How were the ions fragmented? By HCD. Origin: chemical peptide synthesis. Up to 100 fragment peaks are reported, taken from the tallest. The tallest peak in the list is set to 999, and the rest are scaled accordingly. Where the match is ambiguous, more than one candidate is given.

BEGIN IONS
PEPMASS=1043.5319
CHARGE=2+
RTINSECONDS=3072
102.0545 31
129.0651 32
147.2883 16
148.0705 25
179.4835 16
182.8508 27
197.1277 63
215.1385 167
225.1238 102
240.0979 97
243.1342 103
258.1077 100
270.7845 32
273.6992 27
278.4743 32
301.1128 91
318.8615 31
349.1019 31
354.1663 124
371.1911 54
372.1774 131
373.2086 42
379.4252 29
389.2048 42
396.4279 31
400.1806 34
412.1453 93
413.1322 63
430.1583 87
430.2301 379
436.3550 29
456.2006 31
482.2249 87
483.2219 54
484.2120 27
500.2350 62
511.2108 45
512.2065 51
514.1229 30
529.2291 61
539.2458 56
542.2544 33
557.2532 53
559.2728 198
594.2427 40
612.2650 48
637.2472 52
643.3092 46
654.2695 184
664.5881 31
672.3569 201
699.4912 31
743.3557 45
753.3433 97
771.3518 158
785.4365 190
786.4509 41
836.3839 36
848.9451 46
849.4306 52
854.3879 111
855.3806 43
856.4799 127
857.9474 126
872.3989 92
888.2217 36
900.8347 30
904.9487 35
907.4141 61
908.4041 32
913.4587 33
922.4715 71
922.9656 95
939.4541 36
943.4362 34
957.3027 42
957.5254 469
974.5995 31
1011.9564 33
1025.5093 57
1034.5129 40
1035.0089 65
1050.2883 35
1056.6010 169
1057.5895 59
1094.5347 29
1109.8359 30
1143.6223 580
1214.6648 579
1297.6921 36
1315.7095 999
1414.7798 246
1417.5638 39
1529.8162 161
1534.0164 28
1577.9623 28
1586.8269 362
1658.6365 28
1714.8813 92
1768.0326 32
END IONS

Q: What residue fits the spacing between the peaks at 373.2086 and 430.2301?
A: The peaks are 57.0215 apart, matching glycine (G) with residue mass 57.0215.

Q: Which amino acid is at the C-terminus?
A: K = lysine.

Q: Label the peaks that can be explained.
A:
373.2086  y3 +PEK
430.2301  y4 +G
559.2728  y5 +E
672.3569  y6 +L
785.4365  y7 +L
856.4799  y8 +A
957.5254  y9 +T
1056.6010  y10 +V
1143.6223  y11 +S
1214.6648  y12 +A
1315.7095  y13 +T
1414.7798  y14 +V
1529.8162  y15 +D
1586.8269  y16 +G
1714.8813  y17 +Q
857.9474  y17++
922.4715  y18++ +E
243.1342  b2 +EI
372.1774  b3 +E
500.2350  b4 +Q
557.2532  b5 +G
771.3518  b7 +DV
872.3989  b8 +T
943.4362  b9 +A
1297.6921  y13-H2O
848.9451  y17-H2O++
849.4306  y17-NH3++
913.4587  y18-H2O++
225.1238  b2-H2O
354.1663  b3-H2O
482.2249  b4-H2O
539.2458  b5-H2O
654.2695  b6-H2O
753.3433  b7-H2O
854.3879  b8-H2O
855.3806  b8-NH3
102.0545  a1
215.1385  a2
743.3557  a7
240.0979  internal EQ-H2O
258.1077  internal EQ
301.1128  internal QGD
371.1911  internal IEQ
400.1806  internal QGDV
430.1583  internal EQGD
922.9656  y18++ isotope

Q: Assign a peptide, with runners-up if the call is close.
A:
  EIEQGDVTASVTALLEGPEK (0.99)